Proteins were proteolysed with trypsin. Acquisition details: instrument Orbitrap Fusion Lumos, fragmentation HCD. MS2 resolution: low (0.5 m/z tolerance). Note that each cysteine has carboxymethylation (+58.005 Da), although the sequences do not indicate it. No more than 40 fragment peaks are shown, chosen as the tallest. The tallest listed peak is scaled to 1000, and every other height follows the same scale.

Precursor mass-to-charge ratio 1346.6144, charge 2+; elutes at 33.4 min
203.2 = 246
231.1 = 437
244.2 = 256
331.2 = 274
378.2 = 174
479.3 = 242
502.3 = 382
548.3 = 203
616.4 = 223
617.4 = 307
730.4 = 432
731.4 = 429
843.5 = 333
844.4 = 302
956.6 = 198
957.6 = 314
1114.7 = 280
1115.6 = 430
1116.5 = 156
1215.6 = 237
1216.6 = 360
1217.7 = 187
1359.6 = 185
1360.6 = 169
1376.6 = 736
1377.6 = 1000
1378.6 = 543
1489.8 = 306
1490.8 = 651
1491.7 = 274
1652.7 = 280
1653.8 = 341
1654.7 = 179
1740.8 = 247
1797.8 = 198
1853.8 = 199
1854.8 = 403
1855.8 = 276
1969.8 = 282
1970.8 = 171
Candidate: MVFTSSADGGSYICTGTLLNNGNSPK 99%
PTMs: only the fixed ones
Elemental formula: C113H178N30O42S2
Calculated mass: 2691.2156 Da
Error: -0.5 ppm
Intensity explained: 48%
Backbone bonds with an ion: 16 of 25
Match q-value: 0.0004
Precursor neutral mass: 2691.214 Da
Peak labels: [(203.2, "a2"), (231.1, "b2"), (244.2, "y2"), (331.2, "y3"), (378.2, "b3"), (479.3, "b4"), (502.3, "y5"), (548.3, "b5-H2O"), (616.4, "y6"), (730.4, "y7"), (843.5, "y8"), (956.6, "y9"), (1114.7, "y11"), (1215.6, "y12"), (1359.6, "y13-NH3"), (1360.6, "y13-NH3 M+1"), (1376.6, "y13"), (1489.8, "y14"), (1652.7, "y15"), (1653.8, "y15 M+1"), (1853.8, "y18")]